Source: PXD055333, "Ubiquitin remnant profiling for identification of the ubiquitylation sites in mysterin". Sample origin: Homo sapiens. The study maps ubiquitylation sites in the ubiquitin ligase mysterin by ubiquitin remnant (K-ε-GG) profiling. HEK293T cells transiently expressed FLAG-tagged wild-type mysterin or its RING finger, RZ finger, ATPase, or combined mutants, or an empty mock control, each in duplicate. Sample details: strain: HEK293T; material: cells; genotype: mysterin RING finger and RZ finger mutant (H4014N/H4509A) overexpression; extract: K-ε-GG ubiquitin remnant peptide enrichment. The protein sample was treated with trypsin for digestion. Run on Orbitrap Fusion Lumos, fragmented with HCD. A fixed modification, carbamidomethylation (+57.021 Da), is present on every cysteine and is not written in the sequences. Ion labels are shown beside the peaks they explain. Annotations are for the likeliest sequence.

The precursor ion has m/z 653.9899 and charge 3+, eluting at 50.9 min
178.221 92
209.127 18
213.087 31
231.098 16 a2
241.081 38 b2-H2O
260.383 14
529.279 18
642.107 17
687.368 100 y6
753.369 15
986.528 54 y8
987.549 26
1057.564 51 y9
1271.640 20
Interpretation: EEETSIDVAGK(gg)PNEVTK (fairly confident)
Elemental formula: C81H134N22O34
Monoisotopic mass: 1958.9433 Da
Explained intensity: 51%
Cleavages seen: 3 of 16
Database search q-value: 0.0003
From protein: Monocarboxylate transporter 1 (SLC16A1, P53985)
Position in protein: 463-479
Protein's organism: Homo sapiens
Precursor neutral mass: 1958.948 Da
Residues the ladder does not order: E1-V8, G10-K11, P12-K17